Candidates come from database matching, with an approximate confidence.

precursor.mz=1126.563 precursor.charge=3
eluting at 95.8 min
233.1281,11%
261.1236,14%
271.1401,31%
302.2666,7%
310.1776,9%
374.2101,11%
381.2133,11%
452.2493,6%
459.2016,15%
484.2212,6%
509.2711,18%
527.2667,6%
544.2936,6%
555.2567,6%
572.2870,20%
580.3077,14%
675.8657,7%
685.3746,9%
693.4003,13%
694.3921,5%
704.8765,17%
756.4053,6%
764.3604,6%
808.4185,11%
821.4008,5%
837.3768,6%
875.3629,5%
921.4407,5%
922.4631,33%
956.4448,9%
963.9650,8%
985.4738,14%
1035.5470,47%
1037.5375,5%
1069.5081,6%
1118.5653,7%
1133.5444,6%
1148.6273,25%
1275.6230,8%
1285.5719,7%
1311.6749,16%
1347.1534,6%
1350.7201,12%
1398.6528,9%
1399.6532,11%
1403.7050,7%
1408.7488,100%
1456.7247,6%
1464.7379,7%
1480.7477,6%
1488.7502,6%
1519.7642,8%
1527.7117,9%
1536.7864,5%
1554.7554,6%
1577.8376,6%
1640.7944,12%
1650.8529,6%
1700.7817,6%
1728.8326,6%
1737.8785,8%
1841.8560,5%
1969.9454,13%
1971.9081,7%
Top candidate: AAQMGILAMM(+15.99)VHEQLSNQPYIINDLAGAAYK
ID confidence: about even, 50%
Not ruled out: AAQMGILAM(+15.99)MVHEQLSNQPYIINDLAGAAYK, about even, 45%
Organism: Ectocarpus siliculosus
Assignments, assuming the first:
y2: 310.18
y3: 381.21
y4: 452.25
y5: 509.27
y6: 580.31
y7: 693.40
y8: 808.42
y9: 922.46
y10: 1035.55
y11: 1148.63
y13: 1408.75
y13++: 704.88
y14: 1536.79
y15: 1650.85
y16: 1737.88
y24++: 1347.15
y25++: 1403.71
y27++: 1488.75
b3: 271.14
b5: 459.20
b6: 572.29
b7: 685.37
b8: 756.41
b11: 1133.54
b13: 1399.65
b14: 1527.71
b14++: 764.36
b15: 1640.79
b17: 1841.86
b17++: 921.44
b18: 1969.95
b18++: 985.47
y14-NH3: 1519.76
b6-NH3: 555.26
a6: 544.29
int. PY-CO: 233.13
int. PY: 261.12
int. PYI: 374.21

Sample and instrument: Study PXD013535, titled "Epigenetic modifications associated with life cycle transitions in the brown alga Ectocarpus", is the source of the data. The sample analysed here came from Ectocarpus siliculosus. The sample: strain: Ec32; material: histones from isolated nuclei; extract: acid-extracted histones, SDS-PAGE gel band, protease digest. Protease: trypsin. The measurements used Q Exactive HF-X as the mass spectrometer and HCD for fragmentation.